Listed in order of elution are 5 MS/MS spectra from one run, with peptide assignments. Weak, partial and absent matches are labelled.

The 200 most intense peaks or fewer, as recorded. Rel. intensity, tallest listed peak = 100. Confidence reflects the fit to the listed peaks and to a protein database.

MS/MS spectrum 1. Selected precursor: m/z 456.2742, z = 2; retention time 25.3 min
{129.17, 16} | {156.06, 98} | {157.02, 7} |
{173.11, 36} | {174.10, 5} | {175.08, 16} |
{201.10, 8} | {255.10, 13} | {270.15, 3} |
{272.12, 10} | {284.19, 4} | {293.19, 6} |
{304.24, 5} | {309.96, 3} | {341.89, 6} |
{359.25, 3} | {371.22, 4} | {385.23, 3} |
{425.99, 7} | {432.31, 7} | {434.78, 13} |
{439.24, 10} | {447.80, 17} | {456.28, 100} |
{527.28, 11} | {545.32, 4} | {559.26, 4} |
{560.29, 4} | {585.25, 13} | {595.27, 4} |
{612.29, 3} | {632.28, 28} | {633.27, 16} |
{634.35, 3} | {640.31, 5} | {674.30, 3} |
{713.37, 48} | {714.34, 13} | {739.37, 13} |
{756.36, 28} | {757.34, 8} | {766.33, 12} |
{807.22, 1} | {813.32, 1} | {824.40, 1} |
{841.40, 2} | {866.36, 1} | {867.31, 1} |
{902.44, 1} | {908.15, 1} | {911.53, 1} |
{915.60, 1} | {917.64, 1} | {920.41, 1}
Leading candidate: VGDLRVPR
Conf.: 80%
Next best: VGLDRVPR (prob. 5%)
The peaks leave doubt about the order of one residue pair.
Observed mass: 910.534 Da
Assignments (top candidate):
m/z 175.08: y1
m/z 371.22: y3
m/z 527.28: y4
m/z 385.23: b4
m/z 129.17: a2
m/z 612.29: a6
m/z 255.10: y2-NH3 or b3-NH3
m/z 272.12: b3 or y2

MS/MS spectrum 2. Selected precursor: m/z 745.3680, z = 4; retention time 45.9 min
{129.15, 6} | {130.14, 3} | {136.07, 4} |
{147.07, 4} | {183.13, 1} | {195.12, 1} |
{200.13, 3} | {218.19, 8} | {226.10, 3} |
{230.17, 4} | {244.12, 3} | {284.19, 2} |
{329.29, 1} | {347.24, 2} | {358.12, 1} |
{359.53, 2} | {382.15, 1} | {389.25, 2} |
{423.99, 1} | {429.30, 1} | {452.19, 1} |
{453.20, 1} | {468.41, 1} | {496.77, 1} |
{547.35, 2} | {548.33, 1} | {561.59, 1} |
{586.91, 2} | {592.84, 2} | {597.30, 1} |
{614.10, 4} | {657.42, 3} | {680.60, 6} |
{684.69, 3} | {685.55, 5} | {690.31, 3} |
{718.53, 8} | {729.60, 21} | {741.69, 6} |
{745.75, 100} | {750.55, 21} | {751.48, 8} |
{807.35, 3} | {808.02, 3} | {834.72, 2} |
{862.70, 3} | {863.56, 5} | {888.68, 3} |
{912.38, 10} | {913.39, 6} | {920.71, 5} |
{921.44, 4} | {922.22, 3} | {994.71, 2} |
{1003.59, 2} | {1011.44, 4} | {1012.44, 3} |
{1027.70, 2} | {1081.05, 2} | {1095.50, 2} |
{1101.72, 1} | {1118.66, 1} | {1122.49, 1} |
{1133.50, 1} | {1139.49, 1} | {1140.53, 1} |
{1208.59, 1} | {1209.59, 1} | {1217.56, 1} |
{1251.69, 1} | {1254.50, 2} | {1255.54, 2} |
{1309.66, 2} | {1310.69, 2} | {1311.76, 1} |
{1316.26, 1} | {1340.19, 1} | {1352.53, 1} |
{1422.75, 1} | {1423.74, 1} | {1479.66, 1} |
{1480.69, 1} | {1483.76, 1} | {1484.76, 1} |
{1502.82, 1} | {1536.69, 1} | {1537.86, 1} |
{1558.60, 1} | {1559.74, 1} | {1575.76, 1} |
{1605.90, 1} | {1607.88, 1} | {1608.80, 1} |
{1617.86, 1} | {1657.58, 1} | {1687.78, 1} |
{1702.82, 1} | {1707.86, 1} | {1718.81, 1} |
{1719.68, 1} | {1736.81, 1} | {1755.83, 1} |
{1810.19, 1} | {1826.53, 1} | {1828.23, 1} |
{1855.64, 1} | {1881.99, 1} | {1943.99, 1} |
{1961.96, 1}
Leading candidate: M[Oxidation]FLRGRPVTMYMPKDQVDSYSLEAK
Conf.: 70%
Next best: MFLRGRPVTM[Oxidation]YMPKDQVDSYSLEAK (prob. 25%)
These differ only in where the modification sits.
Observed mass: 2977.443 Da
Assignments (top candidate):
m/z 147.07: y1
m/z 218.19: y2
m/z 347.24: y3
m/z 547.35: y5
m/z 912.38: y8
m/z 1011.44: y9
m/z 1139.49: y10
m/z 1254.50: y11
m/z 1479.66: y13
m/z 1003.59: y17 2+
m/z 1101.72: y19 2+
m/z 389.25: b6 2+
m/z 684.69: b11 2+
m/z 750.55: b12 2+
m/z 862.70: b14 2+
m/z 920.71: b15 2+
m/z 614.10: b15 3+
m/z 921.44: b23 3+
m/z 129.15: y1-H2O
m/z 200.13: y2-H2O
m/z 329.29: y3-H2O
m/z 1122.49: y10-NH3
m/z 136.07: imm Y
m/z 913.39: y8 13C
m/z 1012.44: y9 13C
m/z 1140.53: y10 13C
m/z 1255.54: y11 13C
m/z 1480.69: y13 13C

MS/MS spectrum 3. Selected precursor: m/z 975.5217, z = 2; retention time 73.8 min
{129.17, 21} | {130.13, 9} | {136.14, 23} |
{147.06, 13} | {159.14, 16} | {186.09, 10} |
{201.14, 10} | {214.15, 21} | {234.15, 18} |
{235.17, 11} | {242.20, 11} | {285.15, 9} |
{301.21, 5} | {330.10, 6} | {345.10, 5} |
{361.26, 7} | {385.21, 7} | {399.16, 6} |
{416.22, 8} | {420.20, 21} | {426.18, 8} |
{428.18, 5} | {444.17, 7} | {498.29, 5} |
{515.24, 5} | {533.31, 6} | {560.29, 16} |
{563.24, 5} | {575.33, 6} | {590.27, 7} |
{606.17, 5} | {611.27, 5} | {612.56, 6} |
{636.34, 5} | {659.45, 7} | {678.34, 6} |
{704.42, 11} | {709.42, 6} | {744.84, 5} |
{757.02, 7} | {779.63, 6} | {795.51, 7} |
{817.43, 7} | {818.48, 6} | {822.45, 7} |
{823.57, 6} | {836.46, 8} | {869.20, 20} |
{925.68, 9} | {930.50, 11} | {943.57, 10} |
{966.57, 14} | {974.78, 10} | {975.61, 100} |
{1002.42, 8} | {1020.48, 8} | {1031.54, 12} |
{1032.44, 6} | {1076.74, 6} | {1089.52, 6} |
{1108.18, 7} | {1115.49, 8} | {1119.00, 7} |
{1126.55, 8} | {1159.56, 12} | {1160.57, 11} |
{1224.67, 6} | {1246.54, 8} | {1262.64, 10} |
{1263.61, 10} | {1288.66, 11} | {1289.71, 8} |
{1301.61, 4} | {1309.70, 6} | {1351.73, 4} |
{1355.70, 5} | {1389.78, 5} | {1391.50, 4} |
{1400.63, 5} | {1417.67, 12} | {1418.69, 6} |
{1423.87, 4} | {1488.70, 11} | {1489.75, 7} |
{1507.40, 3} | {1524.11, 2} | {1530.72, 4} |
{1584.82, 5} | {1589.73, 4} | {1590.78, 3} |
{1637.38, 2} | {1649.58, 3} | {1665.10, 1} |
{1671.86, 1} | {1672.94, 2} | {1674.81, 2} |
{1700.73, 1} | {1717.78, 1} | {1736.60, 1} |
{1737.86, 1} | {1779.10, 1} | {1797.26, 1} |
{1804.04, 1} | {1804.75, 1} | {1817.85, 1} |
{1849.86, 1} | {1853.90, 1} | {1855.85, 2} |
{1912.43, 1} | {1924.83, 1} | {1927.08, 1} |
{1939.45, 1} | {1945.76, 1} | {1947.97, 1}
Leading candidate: VNFTAEEKTLINGLWSK
Conf.: 99%
Formula: C89H140N22O27
Precursor mass error: +1.5 ppm
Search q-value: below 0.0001
Observed mass: 1949.029 Da
Assignments:
m/z 147.06: y1
m/z 234.15: y2
m/z 420.20: y3
m/z 590.27: y5
m/z 704.42: y6
m/z 817.43: y7
m/z 930.50: y8
m/z 1031.54: y9
m/z 1159.56: y10
m/z 1288.66: y11
m/z 1488.70: y13
m/z 744.84: y13 2+
m/z 1589.73: y14
m/z 795.51: y14 2+
m/z 869.20: y15 2+
m/z 214.15: b2
m/z 361.26: b3
m/z 1020.48: b9
m/z 1246.54: b11
m/z 1530.72: b14
m/z 1804.04: b16
m/z 444.17: b4-H2O
m/z 1002.42: b9-H2O
m/z 1115.49: b10-H2O
m/z 1400.63: b13-NH3
m/z 186.09: a2
m/z 1417.67: b13 or y12
m/z 966.57: p-H2O 2+
m/z 159.14: imm W
m/z 1032.44: y9 13C
m/z 1160.57: y10 13C
m/z 1289.71: y11 13C
m/z 1489.75: y13 13C
m/z 1590.78: y14 13C

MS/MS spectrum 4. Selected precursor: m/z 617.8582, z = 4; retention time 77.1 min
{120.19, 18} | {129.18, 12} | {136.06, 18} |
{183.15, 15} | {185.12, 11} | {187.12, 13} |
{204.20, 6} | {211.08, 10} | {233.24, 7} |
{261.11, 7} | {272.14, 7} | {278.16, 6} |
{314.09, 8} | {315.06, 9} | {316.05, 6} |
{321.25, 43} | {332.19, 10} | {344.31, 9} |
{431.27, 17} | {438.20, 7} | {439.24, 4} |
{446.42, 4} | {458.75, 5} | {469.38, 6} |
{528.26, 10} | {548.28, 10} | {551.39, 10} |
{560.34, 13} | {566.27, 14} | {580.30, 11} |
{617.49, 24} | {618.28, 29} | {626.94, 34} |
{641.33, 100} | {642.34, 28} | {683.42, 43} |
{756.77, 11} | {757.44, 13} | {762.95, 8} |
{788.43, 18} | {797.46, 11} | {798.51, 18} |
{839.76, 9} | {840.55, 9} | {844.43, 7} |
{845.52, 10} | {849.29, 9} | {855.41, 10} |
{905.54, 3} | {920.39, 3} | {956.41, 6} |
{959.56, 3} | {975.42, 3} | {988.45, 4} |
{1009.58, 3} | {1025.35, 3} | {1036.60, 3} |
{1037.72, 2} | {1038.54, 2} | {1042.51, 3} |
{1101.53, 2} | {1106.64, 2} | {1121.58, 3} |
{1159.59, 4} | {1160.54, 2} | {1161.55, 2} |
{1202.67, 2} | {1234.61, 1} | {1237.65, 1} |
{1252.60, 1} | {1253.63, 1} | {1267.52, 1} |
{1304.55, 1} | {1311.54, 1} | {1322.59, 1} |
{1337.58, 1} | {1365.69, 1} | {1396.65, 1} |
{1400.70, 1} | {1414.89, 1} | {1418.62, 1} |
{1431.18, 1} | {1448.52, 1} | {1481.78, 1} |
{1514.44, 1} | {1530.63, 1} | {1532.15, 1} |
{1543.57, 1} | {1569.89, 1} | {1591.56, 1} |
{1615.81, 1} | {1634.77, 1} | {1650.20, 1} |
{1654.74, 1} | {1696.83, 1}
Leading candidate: REIEKPIAVSELFTTLPIVQGK
Conf.: 99%
Formula: C113H190N28O33
Precursor mass error: -0.5 ppm
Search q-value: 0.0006
Observed mass: 2467.404 Da
Assignments:
m/z 204.20: y2
m/z 332.19: y3
m/z 431.27: y4
m/z 641.33: y6
m/z 321.25: y6 2+
m/z 855.41: y8
m/z 956.41: y9
m/z 528.26: b4
m/z 469.38: b8 2+
m/z 1036.60: b9
m/z 626.94: b11 2+
m/z 683.42: b12 2+
m/z 756.77: b13 2+
m/z 1161.55: b21 2+
m/z 187.12: y2-NH3
m/z 314.09: y3-H2O
m/z 315.06: y3-NH3
m/z 920.39: b8-NH3
m/z 1106.64: b10-NH3
m/z 798.51: b14-H2O 2+
m/z 905.54: b16-H2O 2+
m/z 129.18: a1 or y1-H2O
m/z 120.19: imm F
m/z 642.34: y6 13C
m/z 1037.72: b9 13C

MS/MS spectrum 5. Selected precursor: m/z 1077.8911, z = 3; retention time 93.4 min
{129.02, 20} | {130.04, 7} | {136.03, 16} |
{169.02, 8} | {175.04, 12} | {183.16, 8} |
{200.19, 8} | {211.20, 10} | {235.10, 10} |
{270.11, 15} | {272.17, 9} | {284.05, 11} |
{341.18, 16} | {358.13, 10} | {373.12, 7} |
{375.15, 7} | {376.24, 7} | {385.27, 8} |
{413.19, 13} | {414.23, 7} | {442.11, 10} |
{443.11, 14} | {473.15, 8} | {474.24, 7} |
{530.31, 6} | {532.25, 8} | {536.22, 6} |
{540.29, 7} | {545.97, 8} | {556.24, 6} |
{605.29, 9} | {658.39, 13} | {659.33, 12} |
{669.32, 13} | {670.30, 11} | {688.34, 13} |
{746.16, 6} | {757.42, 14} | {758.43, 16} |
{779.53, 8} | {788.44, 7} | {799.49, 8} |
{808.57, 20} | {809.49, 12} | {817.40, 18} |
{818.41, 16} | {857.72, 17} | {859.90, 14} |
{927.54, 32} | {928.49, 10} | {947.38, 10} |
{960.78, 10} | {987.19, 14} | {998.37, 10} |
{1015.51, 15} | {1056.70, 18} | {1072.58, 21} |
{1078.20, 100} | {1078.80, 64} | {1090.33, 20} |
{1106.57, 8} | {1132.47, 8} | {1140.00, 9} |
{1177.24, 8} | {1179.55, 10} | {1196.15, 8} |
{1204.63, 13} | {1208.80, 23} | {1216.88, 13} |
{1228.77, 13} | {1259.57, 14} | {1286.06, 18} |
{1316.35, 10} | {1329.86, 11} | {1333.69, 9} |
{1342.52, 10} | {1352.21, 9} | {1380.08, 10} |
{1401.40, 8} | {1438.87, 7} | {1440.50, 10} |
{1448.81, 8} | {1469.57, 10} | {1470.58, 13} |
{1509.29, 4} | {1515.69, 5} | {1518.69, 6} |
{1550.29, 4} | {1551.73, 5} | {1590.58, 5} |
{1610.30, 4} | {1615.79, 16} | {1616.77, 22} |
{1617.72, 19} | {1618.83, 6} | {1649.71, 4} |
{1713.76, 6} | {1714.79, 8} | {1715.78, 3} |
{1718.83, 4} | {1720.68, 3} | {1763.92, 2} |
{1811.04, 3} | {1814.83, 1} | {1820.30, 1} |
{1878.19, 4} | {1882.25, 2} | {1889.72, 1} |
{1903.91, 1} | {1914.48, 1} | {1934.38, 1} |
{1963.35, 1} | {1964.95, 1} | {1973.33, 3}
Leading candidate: KMDVTIEPSEEPLFPADELYGIVGANLKR
Conf.: 99%
Formula: C145H231N35O46S
Precursor mass error: -0.6 ppm
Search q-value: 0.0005
Observed mass: 3230.651 Da
Assignments:
m/z 175.04: y1
m/z 530.31: y4
m/z 658.39: y6
m/z 757.42: y7
m/z 927.54: y9
m/z 545.97: y10 2+
m/z 1518.69: y14
m/z 1615.79: y15
m/z 808.57: y15 2+
m/z 987.19: y18 2+
m/z 1380.08: y25 2+
m/z 375.15: b3
m/z 688.34: b6
m/z 817.40: b7
m/z 1259.57: b11
m/z 1469.57: b13
m/z 1616.77: b14
m/z 1713.76: b15
m/z 857.72: b15 2+
m/z 1316.35: b24 2+
m/z 358.13: b3-NH3
m/z 136.03: imm Y
m/z 928.49: y9 13C
m/z 1617.72: b14 13C
m/z 1714.79: b15 13C

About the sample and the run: The sample was sourced from Mus musculus. Proteins were subjected to digestion with trypsin. Mass spectrometer Orbitrap Fusion, fragmentation HCD. MS2 resolution: low (0.5 m/z tolerance).